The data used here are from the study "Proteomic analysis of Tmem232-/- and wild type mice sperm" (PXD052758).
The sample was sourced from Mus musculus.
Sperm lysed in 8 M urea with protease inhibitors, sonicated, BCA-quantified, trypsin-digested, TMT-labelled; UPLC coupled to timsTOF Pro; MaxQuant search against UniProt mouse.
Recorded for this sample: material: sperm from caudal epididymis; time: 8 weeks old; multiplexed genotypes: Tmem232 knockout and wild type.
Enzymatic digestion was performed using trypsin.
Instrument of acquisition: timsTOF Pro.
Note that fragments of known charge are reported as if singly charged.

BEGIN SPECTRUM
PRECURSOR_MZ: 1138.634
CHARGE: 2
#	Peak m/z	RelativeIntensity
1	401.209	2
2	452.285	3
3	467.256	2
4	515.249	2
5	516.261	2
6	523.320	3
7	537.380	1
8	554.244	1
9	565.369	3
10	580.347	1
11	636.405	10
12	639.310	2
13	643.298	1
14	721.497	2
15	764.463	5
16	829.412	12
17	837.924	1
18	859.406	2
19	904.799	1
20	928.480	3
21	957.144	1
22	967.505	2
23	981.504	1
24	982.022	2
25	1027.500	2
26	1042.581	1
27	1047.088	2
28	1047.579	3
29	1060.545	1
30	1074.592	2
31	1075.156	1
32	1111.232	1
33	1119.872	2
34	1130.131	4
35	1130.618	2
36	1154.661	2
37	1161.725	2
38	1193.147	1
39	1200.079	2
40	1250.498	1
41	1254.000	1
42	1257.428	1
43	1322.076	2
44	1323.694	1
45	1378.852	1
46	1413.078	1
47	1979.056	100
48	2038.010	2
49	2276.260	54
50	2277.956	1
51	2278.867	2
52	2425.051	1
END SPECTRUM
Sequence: IAIPGLAGAGN[+0.9840]SVLLVSNLNPER
Probability correct: 0.40
Competing matches: other [0.60]
Ion assignments:
ion	m/z
y20	1979.056
p	2276.260
y7	829.412
b7	636.405
b9	764.463
b6	565.369
y8	928.480
b5	452.285
int. PGLAGA	467.256
y3	401.209